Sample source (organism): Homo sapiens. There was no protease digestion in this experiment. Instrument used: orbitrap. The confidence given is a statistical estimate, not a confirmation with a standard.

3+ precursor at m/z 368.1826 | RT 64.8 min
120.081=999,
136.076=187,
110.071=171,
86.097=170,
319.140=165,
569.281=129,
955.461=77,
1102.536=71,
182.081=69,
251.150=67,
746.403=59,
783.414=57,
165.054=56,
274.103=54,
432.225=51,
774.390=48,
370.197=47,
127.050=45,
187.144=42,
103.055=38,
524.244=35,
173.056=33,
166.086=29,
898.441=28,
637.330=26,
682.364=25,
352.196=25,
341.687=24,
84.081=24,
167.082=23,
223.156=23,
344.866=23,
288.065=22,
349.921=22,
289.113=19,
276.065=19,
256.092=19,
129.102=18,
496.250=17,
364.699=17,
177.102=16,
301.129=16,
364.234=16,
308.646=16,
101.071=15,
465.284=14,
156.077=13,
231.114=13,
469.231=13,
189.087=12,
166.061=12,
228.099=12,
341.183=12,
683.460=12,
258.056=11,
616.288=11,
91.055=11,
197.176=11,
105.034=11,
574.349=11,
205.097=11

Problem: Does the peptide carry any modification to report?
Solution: Negative.

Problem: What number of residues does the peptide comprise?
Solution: 9 residues.

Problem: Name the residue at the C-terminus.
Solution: Tyrosine (Y)

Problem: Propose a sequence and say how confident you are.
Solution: FGDTLHIHY (prob. 0.99)

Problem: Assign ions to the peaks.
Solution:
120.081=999 immonium F,
136.076=187 immonium Y,
110.071=171 immonium H,
86.097=170 immonium L/I,
319.140=165 y2,
569.281=129 y4,
955.461=77 y8,
1102.536=71 p,
182.081=69 y1,
251.150=67 internal-LH,
746.403=59 n/a,
783.414=57 y6,
165.054=56 n/a,
274.103=54 internal-GDT,
432.225=51 y3,
774.390=48 n/a,
370.197=47 n/a,
127.050=45 n/a,
187.144=42 n/a,
103.055=38 n/a,
524.244=35 n/a,
173.056=33 internal-GD,
166.086=29 n/a,
898.441=28 y7,
637.330=26 n/a,
682.364=25 y5,
352.196=25 internal-TLH,
341.687=24 y5^2+,
84.081=24 n/a,
167.082=23 n/a,
223.156=23 internal-LH-CO,
344.866=23 n/a,
288.065=22 n/a,
349.921=22 n/a,
289.113=19 n/a,
276.065=19 n/a,
256.092=19 internal-GDT-H2O,
129.102=18 n/a,
496.250=17 n/a,
364.699=17 n/a,
177.102=16 a2,
301.129=16 y2-H2O,
364.234=16 internal-LHI,
308.646=16 n/a,
101.071=15 n/a,
465.284=14 internal-TLHI,
156.077=13 n/a,
231.114=13 n/a,
469.231=13 y8-H2O^2+,
189.087=12 n/a,
166.061=12 n/a,
228.099=12 n/a,
341.183=12 n/a,
683.460=12 n/a,
258.056=11 n/a,
616.288=11 n/a,
91.055=11 n/a,
197.176=11 n/a,
105.034=11 n/a,
574.349=11 n/a,
205.097=11 b2

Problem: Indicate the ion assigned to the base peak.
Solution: The ion immonium F gives the peak at m/z 120.081; it corresponds to the immonium ion of phenylalanine.

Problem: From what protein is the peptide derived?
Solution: Peptidyl-prolyl cis-trans isomerase FKBP11 (FKBP11, Q9NYL4), residues 56 to 64.

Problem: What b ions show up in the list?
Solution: b2.

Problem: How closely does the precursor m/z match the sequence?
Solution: The calculated m/z is 368.1821, so the error is +1.5 ppm.